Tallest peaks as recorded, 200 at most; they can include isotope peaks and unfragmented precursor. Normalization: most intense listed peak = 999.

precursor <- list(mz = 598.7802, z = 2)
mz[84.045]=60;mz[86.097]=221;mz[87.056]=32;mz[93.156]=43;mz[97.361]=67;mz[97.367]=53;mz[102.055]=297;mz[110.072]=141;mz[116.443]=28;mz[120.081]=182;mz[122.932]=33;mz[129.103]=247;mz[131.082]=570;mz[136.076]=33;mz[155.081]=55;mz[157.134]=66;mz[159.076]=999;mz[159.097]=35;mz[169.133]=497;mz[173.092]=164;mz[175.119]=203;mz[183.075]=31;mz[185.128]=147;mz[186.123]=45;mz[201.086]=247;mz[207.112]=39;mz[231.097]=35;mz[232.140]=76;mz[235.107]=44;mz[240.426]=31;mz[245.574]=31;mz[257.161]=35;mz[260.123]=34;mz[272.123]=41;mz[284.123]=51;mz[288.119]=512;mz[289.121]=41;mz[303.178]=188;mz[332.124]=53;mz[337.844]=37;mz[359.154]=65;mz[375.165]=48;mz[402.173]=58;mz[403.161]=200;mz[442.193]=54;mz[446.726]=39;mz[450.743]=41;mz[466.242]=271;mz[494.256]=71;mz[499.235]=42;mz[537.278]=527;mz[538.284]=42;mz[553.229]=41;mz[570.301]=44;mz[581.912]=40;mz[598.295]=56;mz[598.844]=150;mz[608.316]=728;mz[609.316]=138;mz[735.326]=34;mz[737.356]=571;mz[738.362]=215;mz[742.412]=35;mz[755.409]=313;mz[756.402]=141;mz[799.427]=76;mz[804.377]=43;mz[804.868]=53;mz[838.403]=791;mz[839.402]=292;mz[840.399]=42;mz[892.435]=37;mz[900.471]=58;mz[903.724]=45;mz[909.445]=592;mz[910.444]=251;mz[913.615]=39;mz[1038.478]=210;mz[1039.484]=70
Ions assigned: 175.119 is y1 +R; 232.140 is y2 +G; 303.178 is y3 +A; 466.242 is y4 +Y; 537.278 is y5 +A; 608.316 is y6 +A; 737.356 is y7 +E; 838.403 is y8 +T; 909.445 is y9 +A; 1038.478 is y10 +E; 159.076 is b2 +SA; 288.119 is b3 +E; 359.154 is b4 +A; 442.193 is b5-H2O; 131.082 is a2; 260.123 is a3; 155.081 is AT-H2O internal; 173.092 is AT internal; 183.075 is AE-H2O internal; 201.086 is AE internal; 207.112 is AY-CO internal; 231.097 is TE internal; 235.107 is AY internal; 272.123 is AEA internal; 84.045 is E-H2O immonium; 102.055 is E immonium; 136.076 is Y immonium; 289.121 is b3 isotope; 538.284 is y5 isotope; 609.316 is y6 isotope; 738.362 is y7 isotope; 839.402 is y8 isotope; 840.399 is y8 2nd isotope; 910.444 is y9 isotope; 1039.484 is y10 isotope
Peptide: SAEATEAAYAGR (99%)
Elemental formula: C49H77N15O20
Mass error: -0.9 ppm
Explained intensity: 69%
Bonds covered: 10 of 11
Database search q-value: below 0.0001
From protein: Sugar transferase (Pden_0533, A1AZF1)
Location: 193-204
Taxon: Paracoccus denitrificans
Precursor neutral mass: 1195.546 Da
Residues the ladder does not order: S1-A2

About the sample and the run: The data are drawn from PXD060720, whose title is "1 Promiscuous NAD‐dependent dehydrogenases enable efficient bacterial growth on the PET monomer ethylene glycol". Species of origin: Paracoccus denitrificans SD1. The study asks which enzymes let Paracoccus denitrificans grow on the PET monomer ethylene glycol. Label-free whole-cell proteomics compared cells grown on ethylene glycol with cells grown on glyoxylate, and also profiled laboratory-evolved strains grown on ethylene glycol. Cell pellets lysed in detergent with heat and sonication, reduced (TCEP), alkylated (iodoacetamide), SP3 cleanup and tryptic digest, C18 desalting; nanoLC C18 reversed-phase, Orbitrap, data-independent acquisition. Conditions of this sample: material: cells. Proteolysis: trypsin. MS/MS on Orbitrap Exploris 480, fragmentation by HCD.